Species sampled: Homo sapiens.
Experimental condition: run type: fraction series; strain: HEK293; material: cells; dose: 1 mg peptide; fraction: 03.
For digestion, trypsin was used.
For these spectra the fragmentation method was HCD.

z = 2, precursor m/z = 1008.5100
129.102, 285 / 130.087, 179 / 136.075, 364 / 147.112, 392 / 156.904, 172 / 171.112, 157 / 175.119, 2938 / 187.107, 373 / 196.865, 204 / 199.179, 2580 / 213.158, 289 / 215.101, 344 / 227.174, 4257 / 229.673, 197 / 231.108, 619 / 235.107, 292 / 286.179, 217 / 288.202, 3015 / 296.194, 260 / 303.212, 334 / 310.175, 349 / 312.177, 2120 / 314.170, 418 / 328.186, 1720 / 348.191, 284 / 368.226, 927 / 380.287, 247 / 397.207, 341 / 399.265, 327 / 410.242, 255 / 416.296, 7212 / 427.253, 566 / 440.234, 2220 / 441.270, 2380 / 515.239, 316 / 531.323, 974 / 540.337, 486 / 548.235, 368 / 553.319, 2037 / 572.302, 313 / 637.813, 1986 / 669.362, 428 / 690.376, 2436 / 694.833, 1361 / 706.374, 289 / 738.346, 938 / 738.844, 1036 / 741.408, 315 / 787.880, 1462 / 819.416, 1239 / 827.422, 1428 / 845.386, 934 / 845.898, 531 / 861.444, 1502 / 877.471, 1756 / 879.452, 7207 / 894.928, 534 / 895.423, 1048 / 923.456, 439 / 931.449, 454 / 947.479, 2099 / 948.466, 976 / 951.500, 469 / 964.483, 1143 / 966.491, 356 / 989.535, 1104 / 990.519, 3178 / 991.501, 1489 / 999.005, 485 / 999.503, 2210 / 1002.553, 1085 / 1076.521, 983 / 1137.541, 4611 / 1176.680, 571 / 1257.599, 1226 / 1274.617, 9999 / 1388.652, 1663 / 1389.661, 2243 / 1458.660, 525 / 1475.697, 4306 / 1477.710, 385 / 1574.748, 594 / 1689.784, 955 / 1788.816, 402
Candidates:
#1 ILVDVSNPTEQEHLQHR isolated at M+1, 90%
Chemical formula: C86H139N27O29
Explained intensity: 57%
Bonds covered: 14 of 16
Observed mass: 2015.005 Da (M+1 peak)
Order taken from the database: P8-T9
Assigned peaks: y1 +R 175.12, y2 +H 312.18, y3 +Q 440.23, y4 +L 553.32, y5 +H 690.38, y6 +E 819.42, y7 +Q 947.48, y8 +E 1076.52, y10 +PT 1274.62, y10++ 637.81, y11 +N 1388.65, y11++ 694.83, y12 +S 1475.70, y12++ 738.35, y13 +V 1574.75, y13++ 787.88, y14 +D 1689.78, y14++ 845.39, y15++ +V 894.93, b2 +IL 227.17, b4 +VD 441.27, b5 +V 540.34, b7 +SN 741.41, y10-NH3 1257.60, y12-NH3 1458.66, a2 199.18, prec-H2O++ 999.01, prec-NH3++ 999.50, internal-VS 187.11, internal-LV 213.16, internal-VD 215.10, internal-VDV 314.17, internal-LVD 328.19, internal-LVDV 427.25, y12++ M+1 738.84, y15++ M+1 895.42, y11 M+1 1389.66